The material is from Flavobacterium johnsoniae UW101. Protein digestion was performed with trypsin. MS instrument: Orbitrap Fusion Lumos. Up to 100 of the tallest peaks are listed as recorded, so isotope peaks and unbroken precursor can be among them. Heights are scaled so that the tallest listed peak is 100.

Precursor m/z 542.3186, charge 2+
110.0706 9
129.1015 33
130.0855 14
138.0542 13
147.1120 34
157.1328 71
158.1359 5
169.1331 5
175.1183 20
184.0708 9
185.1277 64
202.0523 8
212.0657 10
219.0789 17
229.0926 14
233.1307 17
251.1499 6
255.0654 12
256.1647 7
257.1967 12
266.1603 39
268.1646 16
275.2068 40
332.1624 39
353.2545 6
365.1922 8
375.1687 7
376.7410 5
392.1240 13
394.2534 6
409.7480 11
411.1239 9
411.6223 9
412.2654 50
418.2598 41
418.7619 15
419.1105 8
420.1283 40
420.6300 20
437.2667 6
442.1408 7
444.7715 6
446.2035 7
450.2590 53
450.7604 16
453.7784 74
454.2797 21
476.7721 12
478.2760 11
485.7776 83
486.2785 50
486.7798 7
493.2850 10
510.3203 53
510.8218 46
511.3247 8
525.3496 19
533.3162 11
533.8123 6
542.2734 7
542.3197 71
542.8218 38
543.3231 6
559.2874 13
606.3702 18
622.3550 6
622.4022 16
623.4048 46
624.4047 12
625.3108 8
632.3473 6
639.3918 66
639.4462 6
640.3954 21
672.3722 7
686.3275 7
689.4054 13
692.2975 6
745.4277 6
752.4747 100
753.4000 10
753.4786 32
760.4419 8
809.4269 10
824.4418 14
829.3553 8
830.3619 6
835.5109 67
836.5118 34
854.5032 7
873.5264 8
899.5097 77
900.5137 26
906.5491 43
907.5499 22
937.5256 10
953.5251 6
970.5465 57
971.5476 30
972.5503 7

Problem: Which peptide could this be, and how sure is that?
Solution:
1) IAM[Oxidation]INIHKK (99%)

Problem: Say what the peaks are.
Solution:
imm. H: 110.0706
y1-H2O: 129.1015
y1-NH3: 130.0855
y1: 147.1120
a2: 157.1328
a2 iso1: 158.1359
b2: 185.1277
internal-AM[Oxidation]: 219.0789
internal-IH: 251.1499
y2-H2O: 257.1967
internal-HK: 266.1603
b3-CH4SO: 268.1646
y2: 275.2068
b3: 332.1624
internal-NIH: 365.1922
internal-M[Oxidation]IN: 375.1687
y6²⁺: 376.7410
y3-H2O: 394.2534
y3: 412.2654
y7-CH4SO²⁺: 418.2598
y7-CH4SO²⁺ iso1: 418.7619
internal-AM[Oxidation]IN: 446.2035
y7²⁺: 450.2590
y7²⁺ iso1: 450.7604
y8-CH4SO²⁺: 453.7784
y8-CH4SO²⁺ iso1: 454.2797
internal-INIH: 478.2760
y8²⁺: 485.7776
y8²⁺ iso1: 486.2785
y8²⁺ iso2: 486.7798
internal-NIHK: 493.2850
precursor-CH4SO²⁺: 510.3203
precursor-CH4SO²⁺ iso1: 510.8218
precursor-CH4SO²⁺ iso2: 511.3247
y4: 525.3496
precursor-H2O²⁺: 533.3162
precursor²⁺: 542.3197
precursor²⁺ iso1: 542.8218
precursor²⁺ iso2: 543.3231
b5: 559.2874
y5: 639.3918
y5 iso1: 640.3954
b6: 672.3722
b7-CH4SO: 745.4277
y6: 752.4747
y6 iso1: 753.4786
b7: 809.4269
y7-CH4SO: 835.5109
y7-CH4SO iso1: 836.5118
b8-CH4SO: 873.5264
y7: 899.5097
y7 iso1: 900.5137
y8-CH4SO: 906.5491
y8-CH4SO iso1: 907.5499
b8: 937.5256
y8-NH3: 953.5251
y8: 970.5465
y8 iso1: 971.5476
y8 iso2: 972.5503

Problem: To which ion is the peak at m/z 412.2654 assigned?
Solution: The signal at m/z 412.2654 is annotated y3: the last 3 residues (HKK), charge 1+.

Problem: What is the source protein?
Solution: DNA polymerase I (polA, A5FJH6), residues 879 to 887.